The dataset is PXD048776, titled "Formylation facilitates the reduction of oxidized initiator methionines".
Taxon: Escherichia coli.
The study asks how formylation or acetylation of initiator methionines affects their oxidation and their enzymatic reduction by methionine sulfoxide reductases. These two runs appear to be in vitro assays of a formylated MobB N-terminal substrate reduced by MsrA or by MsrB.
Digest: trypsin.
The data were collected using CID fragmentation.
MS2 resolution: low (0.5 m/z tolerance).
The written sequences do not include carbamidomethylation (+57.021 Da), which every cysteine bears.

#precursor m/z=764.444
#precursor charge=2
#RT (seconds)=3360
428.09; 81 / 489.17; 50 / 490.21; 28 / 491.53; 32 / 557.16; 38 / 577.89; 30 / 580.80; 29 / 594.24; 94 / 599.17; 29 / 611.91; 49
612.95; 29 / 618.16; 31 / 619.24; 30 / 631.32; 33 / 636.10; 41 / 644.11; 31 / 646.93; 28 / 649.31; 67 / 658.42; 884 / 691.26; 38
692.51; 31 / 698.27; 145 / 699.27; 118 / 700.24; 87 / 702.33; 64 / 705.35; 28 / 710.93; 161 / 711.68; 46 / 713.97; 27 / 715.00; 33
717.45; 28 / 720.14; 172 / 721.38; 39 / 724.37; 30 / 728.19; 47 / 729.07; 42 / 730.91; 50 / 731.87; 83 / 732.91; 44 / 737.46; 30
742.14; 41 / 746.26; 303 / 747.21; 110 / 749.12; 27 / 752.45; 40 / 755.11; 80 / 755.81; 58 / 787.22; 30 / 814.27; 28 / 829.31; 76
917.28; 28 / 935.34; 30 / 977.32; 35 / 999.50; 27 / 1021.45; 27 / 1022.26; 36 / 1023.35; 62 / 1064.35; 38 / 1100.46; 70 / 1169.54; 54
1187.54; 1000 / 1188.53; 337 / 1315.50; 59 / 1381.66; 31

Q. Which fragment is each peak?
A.
y(4)	428.09
y(9)(2+)	489.17
y(11)(2+)	594.24
y(12)(2+)	658.42
y(7)	699.27
precursor-18(2+)	755.11
y(8)	814.27
b(7)	829.31
y(9)	977.32
b(9)	999.50
b(10)	1100.46
y(11)	1187.54
y(11) isotope	1188.53
y(12)	1315.50
b(13)	1381.66

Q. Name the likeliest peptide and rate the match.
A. VIKPIM(diox)DGLTPIAK
How sure: 90%

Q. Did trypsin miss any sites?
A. The peptide contains none.